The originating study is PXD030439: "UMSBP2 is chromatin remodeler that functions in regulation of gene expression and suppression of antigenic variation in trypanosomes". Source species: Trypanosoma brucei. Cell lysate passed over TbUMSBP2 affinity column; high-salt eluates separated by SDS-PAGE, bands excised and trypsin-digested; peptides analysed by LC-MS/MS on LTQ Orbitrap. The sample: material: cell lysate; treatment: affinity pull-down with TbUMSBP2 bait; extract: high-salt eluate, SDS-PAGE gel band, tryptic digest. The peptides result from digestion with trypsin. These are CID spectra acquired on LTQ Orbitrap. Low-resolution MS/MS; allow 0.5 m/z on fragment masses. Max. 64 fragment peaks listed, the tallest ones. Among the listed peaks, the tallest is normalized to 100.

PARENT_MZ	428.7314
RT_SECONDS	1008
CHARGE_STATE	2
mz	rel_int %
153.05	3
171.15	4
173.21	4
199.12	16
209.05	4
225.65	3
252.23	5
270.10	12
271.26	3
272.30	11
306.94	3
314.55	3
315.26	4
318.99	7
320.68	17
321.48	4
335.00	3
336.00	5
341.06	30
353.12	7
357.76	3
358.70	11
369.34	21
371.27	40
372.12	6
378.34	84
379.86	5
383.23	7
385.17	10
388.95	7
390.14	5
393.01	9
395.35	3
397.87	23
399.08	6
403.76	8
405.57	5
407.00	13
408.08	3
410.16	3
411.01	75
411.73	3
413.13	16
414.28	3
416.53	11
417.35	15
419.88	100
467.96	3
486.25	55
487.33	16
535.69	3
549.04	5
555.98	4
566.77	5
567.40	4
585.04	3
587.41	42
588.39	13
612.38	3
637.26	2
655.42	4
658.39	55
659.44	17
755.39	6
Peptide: TPATDVPR 0.99
Molecular formula: C36H61N11O13
Calculated monoisotopic mass: 855.4450 Da
Precursor mass error: +3.8 ppm
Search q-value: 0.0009
Protein: CTP synthase (TB927.1.1240, Q4GZ95)
Protein positions: 299-306
Protein's organism: Trypanosoma brucei
Observed mass: 855.448 Da
Residues whose order the peaks leave open: D5-V6, P7-R8
Marked peaks: a2 = 171.15, b2 = 199.12, b3-H2O = 252.23, b3 = 270.10, y2 = 272.30, y6-H2O 2+ = 320.68, y7-H2O 2+ = 369.34, y3 or b4 = 371.27, y7 2+ = 378.34, parent-H2O 2+ = 419.88, y4 = 486.25, y4 isotope = 487.33, b6-H2O = 567.40, y5 = 587.41, y5 isotope = 588.39, y6 = 658.39, y6 isotope = 659.44, y7 = 755.39